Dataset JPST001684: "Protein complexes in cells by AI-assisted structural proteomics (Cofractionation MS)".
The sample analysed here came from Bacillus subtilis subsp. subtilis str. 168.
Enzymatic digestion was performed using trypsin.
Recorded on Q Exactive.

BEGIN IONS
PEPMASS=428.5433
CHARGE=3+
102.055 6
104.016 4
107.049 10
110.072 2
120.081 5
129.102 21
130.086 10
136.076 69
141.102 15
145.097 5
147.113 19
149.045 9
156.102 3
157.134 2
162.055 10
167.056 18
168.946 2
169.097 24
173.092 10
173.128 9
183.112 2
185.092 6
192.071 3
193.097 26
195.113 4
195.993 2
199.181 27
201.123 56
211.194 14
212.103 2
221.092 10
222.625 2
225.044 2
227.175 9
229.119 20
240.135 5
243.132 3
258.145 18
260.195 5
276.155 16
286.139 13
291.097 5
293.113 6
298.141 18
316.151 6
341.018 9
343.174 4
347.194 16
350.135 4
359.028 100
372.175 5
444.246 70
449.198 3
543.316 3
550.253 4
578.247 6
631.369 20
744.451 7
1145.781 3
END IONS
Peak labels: 147.11 = y1 +K; 276.16 = y2 +E; 347.19 = y3 +A; 444.25 = y4 +P; 222.63 = y4^2+; 543.32 = y5 +V; 229.12 = b2 +DL; 286.14 = b3 +G; 449.20 = b4 +Y; 578.25 = b5 +E; 129.10 = y1-18; 130.09 = y1-17; 201.12 = a2; 258.15 = a3; 550.25 = a5; 141.10 = int(PA-28); 169.10 = int(PA); 193.10 = int(GY-28); 221.09 = int(GY); 293.11 = int(YE); 298.14 = int(PAE); 350.14 = int(GYE); 102.06 = imm(E); 136.08 = imm(Y)
First choice: DLGYEYVPAEK [0.99]
Modified residues: none; Elemental formula: C59H86N12O20; Calculated mass: 1282.6081 Da; Explained intensity: 58%; Cleavages seen: 9 of 10; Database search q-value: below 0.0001; Organism: Bacillus subtilis